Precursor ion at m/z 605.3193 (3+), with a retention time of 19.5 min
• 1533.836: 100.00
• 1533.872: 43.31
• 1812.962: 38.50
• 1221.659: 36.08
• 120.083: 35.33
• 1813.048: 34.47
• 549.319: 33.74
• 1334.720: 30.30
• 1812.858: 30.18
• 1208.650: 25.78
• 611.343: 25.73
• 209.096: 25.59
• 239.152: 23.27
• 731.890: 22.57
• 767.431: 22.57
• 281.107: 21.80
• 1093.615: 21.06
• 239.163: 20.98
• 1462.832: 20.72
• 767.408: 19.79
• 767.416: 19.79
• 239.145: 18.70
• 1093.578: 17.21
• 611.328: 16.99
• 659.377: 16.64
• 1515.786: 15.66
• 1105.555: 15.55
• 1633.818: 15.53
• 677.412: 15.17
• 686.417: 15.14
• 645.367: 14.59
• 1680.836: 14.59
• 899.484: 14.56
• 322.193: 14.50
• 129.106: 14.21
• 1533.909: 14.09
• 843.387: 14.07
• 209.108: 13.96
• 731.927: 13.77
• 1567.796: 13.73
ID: AHLQVKTTDVQLQAFD, probability 0.99
PTMs: none; Elemental formula: C80H128N22O26; Intensity explained: 37%; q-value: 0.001; Protein: Lysosome-associated membrane glycoprotein 3 (LAMP3, Q9UQV4); Position in protein: 349-364; Observed mass: 1812.936 Da
Ion assignments:
322.193 b3 +AHL
549.319 b5 +QV
677.412 b6 +K
1093.615 b10
1221.659 b11 +Q
611.328 b11++
1334.720 b12 +L
731.890 b13++ +Q
1533.836 b14 +A
767.416 b14++
120.083 F immonium

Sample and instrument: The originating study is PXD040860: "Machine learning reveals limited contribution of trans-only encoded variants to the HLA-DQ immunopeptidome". Sample from Homo sapiens. Experimental condition: run type: fraction series; strain: IHW09052; material: HLA-homozygous B lymphoblastoid cells; medium: RPMI with 15% fetal bovine serum and sodium pyruvate; extract: HLA-DQ-bound peptides (SPVL3 antibody affinity eluate); fraction: RP-HPLC fraction 21. Digestion: none; peptides measured without protease treatment. These spectra were measured on TripleTOF 5600.